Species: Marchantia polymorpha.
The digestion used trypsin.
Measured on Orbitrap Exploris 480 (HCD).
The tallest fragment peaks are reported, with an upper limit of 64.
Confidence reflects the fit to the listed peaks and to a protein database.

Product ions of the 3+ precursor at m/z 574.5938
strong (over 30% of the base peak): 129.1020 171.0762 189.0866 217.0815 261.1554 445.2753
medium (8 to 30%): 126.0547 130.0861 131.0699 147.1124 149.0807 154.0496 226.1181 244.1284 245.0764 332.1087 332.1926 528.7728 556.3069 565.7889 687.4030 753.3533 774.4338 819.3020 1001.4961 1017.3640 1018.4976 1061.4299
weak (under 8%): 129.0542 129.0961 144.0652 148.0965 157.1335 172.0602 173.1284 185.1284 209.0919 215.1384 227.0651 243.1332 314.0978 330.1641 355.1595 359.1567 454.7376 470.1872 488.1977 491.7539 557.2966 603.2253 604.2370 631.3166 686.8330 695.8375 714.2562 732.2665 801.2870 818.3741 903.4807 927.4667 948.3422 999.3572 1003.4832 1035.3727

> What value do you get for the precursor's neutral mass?
1720.760 Da, the result of (m/z minus 1.00728) times 3.

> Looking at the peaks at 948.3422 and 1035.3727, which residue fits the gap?
The gap comes to 87.0305. The residue that fits is serine (S), residue mass 87.0320.

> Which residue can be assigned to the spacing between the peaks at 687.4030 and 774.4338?
Subtraction gives 87.0308, which matches the residue mass of serine (S) (87.0320).

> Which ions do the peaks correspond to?
y1 +K = 147.1124, y2 +N = 261.1554, y3 +A = 332.1926, y4 +L = 445.2753, y6 +LE = 687.4030, y7 +S = 774.4338, y8 +E = 903.4807, y9 +D = 1018.4976, y11++ +DK = 631.3166, y12++ +E = 695.8375, y13++ +D = 753.3533, b2 +SE = 217.0815, b3 +D = 332.1087, b7 = 819.3020, b8 +E = 948.3422, b9 +S = 1035.3727, y1-H2O = 129.1020, y1-NH3 = 130.0861, y2-NH3 = 244.1284, y5-H2O = 556.3069, y5-NH3 = 557.2966, y12-H2O++ = 686.8330, b3-H2O = 314.0978, b7-H2O = 801.2870, b9-H2O = 1017.3640, a2 = 189.0866, int. LA-CO = 157.1335, int. LA = 185.1284, int. LE-CO = 215.1384, int. ED-H2O = 227.0651, int. LE = 243.1332, int. ED = 245.0764, int. ESL = 330.1641, int. DKD = 359.1567, int. DEDK = 488.1977

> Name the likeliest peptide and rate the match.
{"SEDEDKDESLELANK": 0.99}

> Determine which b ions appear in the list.
b2, b3, b7, b8 and b9.

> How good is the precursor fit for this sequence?
Calc. m/z 574.5952, error -2.5 ppm.

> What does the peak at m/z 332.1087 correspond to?
The peak at m/z 332.1087 is b3: the first 3 residues (SED), charge 1+.